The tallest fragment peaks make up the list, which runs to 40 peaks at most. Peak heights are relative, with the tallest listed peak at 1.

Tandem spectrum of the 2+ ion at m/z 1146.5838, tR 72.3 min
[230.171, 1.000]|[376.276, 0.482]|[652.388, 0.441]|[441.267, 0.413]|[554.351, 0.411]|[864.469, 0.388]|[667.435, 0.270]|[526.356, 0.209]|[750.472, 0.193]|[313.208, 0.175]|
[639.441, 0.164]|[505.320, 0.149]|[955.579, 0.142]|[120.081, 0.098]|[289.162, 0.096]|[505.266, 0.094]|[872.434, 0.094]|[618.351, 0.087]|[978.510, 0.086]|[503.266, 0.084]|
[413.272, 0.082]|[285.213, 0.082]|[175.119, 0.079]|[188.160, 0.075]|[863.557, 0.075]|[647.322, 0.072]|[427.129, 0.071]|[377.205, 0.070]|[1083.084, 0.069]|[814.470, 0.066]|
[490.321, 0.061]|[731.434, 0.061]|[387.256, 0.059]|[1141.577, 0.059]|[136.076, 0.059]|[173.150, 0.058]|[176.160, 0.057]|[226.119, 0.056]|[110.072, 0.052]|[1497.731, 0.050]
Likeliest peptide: [TMT6plex]-M[Oxidation]QLIM[Oxidation]LC[Carbamidomethyl]YNPDFEK[TMT6plex]
Confidence: secure, 99%
Intensity explained: 67%; Bond coverage: 10 of 13; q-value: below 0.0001; Protein match: Glutathione S-transferase Mu 1 (Gstm1, P10649); Order not fixed by the main ion series: M5-C7, P10-D11
Peak identities: 120.081 [F immonium], 136.076 [Y immonium], 230.171 [tag ion], 376.276 [y1], 377.205 [b1], 441.267 [b2-CH4SO], 505.266 [b2], 505.320 [y2], 554.351 [b3-CH4SO], 618.351 [b3], 652.388 [y3], 667.435 [b4-CH4SO], 731.434 [b4], 814.470 [b5-CH4SO], 864.469 [y5], 978.510 [y6], 1141.577 [y7], 1497.731 [y10-CH4SO]

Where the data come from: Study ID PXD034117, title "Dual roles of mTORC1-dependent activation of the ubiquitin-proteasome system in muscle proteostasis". Species sampled: Mus musculus. Sample details: material: skeletal muscle. Proteolytic enzyme: trypsin. What were the spectra measured on? Q Exactive HF.